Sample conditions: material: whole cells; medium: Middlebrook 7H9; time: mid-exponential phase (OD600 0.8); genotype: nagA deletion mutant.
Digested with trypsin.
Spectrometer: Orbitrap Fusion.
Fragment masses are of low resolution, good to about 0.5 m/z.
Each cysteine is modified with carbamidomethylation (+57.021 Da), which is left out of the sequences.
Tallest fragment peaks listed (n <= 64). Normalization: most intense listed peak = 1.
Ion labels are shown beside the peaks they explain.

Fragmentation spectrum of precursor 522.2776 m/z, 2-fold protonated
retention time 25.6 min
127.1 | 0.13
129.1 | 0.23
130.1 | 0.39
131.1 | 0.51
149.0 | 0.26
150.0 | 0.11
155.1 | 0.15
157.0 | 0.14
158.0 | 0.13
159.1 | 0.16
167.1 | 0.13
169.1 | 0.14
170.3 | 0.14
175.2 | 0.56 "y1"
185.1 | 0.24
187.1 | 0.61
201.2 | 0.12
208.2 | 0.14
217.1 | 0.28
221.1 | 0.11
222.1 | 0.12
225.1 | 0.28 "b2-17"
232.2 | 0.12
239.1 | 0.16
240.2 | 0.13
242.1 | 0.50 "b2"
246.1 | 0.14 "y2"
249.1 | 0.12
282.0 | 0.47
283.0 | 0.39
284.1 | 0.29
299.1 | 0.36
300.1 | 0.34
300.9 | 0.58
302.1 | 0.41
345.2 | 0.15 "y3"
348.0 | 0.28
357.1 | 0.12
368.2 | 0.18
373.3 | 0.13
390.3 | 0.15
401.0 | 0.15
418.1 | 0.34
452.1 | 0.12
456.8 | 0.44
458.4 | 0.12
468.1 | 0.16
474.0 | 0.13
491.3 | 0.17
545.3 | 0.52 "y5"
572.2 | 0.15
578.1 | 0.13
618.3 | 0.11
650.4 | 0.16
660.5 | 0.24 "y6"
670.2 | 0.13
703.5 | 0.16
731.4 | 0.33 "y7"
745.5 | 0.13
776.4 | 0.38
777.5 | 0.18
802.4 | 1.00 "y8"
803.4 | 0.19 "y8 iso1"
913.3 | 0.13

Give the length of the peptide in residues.
Residues: 10.

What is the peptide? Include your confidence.
LQAADAEVAR
Assignment confidence: almost certain, 99%